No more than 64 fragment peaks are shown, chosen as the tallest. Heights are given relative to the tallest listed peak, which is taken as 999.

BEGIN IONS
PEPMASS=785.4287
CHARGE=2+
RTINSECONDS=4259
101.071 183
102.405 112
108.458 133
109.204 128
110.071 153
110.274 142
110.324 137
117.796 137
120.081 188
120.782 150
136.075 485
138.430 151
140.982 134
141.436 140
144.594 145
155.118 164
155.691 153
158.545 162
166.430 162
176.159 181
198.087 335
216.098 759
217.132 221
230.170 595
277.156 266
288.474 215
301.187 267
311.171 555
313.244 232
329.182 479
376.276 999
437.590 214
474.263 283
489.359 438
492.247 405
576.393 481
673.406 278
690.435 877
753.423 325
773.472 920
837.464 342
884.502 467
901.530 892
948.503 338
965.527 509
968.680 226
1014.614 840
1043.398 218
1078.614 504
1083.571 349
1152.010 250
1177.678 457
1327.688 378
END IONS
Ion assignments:
* 376.276 = y1 +K[+229.1629]
* 489.359 = y2 +L
* 576.393 = y3 +S
* 690.435 = y4 +N
* 837.464 = y5 +M[+15.9949]
* 965.527 = y6 +Q
* 1078.614 = y7 +L
* 216.098 = b2 +NT
* 329.182 = b3 +L
* 492.247 = b4 +Y
* 673.406 = y4-17
* 773.472 = y5-64
* 901.530 = y6-64
* 948.503 = y6-17
* 474.263 = y6-18^2
* 1014.614 = y7-64
* 1177.678 = y8-64
* 198.087 = b2-18
* 311.171 = b3-18
* 301.187 = a3
* 277.156 = internal LY
* 101.071 = immonium Q
* 136.075 = immonium Y
* 230.170 = intact tag
First choice: NTLYLQM[+15.9949]NSLK[+229.1629] (0.80) / NTIYLQM[+15.9949]NSLK[+229.1629] (0.15)
These differ only by I and L, which have the same mass.

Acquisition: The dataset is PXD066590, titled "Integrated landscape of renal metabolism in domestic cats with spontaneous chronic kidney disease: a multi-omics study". The sample was prepared from Felis catus. Conditions of this sample: material: kidney medulla. Enzyme: trypsin. Spectrometer: Orbitrap Fusion Lumos.